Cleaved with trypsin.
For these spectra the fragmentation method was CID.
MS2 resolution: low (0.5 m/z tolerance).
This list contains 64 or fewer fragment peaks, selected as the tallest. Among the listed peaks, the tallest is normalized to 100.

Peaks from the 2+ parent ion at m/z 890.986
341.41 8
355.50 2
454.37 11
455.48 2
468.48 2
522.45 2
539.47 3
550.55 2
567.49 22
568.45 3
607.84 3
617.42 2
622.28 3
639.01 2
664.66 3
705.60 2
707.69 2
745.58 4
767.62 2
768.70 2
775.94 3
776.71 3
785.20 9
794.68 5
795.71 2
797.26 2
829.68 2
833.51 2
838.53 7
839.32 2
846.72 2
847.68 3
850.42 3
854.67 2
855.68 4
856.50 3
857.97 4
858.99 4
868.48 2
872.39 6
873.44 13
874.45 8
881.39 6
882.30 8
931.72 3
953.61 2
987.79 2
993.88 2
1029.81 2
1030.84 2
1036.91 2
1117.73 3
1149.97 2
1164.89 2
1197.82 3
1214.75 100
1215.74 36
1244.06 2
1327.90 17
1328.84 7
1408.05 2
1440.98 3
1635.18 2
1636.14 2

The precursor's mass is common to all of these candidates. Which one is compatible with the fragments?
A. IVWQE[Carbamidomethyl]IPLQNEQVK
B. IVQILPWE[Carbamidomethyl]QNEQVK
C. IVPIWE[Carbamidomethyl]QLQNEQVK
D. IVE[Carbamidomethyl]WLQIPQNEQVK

Answer: B
Counting the matched b and y ions gives 8 for A, 18 for B, 9 for C and 7 for D.

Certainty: very likely
Fragment annotation: 341.41 is b(3) | 454.37 is b(4) | 455.48 is b(4) M+1 | 539.47 is a(5) | 550.55 is b(5)-NH3 | 567.49 is b(5) | 568.45 is b(5) M+1 | 617.42 is y(5) | 664.66 is b(6) | 745.58 is y(6) | 785.20 is y(12)²⁺ | 882.30 is precursor-H2O²⁺ | 931.72 is y(7) | 1117.73 is y(8) | 1164.89 is b(9) | 1197.82 is y(9)-NH3 | 1214.75 is y(9) | 1215.74 is y(9) M+1 | 1327.90 is y(10) | 1328.84 is y(10) M+1 | 1440.98 is y(11)